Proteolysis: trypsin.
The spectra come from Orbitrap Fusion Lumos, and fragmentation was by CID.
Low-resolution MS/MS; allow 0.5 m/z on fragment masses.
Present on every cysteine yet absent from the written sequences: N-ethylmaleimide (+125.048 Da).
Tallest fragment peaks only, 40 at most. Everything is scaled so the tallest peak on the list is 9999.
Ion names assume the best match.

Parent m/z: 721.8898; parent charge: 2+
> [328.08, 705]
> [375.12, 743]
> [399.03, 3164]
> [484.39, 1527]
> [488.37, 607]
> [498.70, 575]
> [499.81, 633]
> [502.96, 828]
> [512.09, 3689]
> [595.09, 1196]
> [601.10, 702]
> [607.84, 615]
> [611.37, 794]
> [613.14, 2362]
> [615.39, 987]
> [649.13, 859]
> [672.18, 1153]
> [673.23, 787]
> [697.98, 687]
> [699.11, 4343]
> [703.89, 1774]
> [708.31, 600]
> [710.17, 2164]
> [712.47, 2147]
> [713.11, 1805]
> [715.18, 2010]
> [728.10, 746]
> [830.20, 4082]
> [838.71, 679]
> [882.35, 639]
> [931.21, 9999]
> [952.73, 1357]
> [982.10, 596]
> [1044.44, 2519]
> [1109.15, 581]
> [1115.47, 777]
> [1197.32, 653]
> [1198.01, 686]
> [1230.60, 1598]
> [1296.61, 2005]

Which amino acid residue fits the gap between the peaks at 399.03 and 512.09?
The residue matching the gap of 113.06 is leucine or isoleucine (L/I), residue mass 113.08.

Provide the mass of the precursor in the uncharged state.
Mass (neutral) 1441.765 Da, computed as (m/z − 1.00728) × 2.

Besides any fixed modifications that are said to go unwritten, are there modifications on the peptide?
No, nothing to report.

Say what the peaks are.
502.96 -> y5, 715.18 -> y7, 830.20 -> y8, 931.21 -> y9, 1044.44 -> y10, 1115.47 -> y11, 1230.60 -> y12, 672.18 -> y13++, 399.03 -> b4, 512.09 -> b5, 613.14 -> b6, 728.10 -> b7, 1197.32 -> b12, 1296.61 -> b13, 601.10 -> y6-NH3, 595.09 -> b6-H2O, 710.17 -> b7-H2O, 712.47 -> parent-H2O++

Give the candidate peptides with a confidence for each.
#1 VIDALTDPDTGVVK, 99%

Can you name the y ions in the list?
y5, y7, y8, y9, y10, y11, y12 and y13.

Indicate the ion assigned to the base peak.
The signal at m/z 931.21 is annotated y9: the last 9 residues (TDPDTGVVK), charge 1+.

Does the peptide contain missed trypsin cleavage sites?
The peptide contains none.

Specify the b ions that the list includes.
b4, b5, b6, b7, b12 and b13.